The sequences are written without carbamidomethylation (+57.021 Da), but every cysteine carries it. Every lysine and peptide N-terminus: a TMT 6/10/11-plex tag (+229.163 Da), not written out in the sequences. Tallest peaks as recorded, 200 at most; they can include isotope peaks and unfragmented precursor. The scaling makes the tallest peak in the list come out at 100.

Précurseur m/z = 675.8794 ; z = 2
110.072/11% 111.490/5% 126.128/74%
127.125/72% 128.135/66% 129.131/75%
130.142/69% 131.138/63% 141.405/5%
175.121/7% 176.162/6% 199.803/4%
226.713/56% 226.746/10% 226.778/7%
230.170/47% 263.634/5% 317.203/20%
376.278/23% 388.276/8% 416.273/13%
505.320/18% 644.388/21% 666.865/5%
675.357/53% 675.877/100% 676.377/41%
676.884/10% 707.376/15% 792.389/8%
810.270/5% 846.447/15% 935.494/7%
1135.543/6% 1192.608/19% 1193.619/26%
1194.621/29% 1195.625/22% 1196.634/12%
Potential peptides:
* SVLDSDEK (0.90)
Modifications: only the fixed ones
Chemical formula: C52[13C]8H101N11[15N]2O21
Theoretical neutral mass: 1349.7444 Da
Mass error: -0.1 ppm
Bonds covered: 5 of 7
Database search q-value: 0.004
Protein: (thale cress) hypothetical protein (At5g07900, A0A178URH7)
Neutral mass: 1349.744 Da
Stretches of unproven order: L3-D4, S5-D6
Peaks accounted for: 126.128 (reporter ion) | 127.125 (reporter ion) | 128.135 (reporter ion) | 129.131 (reporter ion) | 130.142 (reporter ion) | 131.138 (reporter ion) | 230.170 (cleaved tag) | 317.203 (b_1) | 376.278 (y_1) | 388.276 (a_2) | 416.273 (b_2) | 505.320 (y_2) | 644.388 (b_4) | 675.877 (precursor 2+) | 676.377 (precursor 2+ iso1) | 676.884 (precursor 2+ iso2) | 707.376 (y_4) | 846.447 (b_6) | 935.494 (y_6)

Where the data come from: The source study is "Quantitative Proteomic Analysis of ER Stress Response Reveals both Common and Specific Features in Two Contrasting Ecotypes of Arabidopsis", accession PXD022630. The sample material stems from Arabidopsis thaliana. Conditions of this sample: material: whole seedlings. The digesting enzyme was trypsin. MS instrument: Q Exactive | fragmentation: HCD.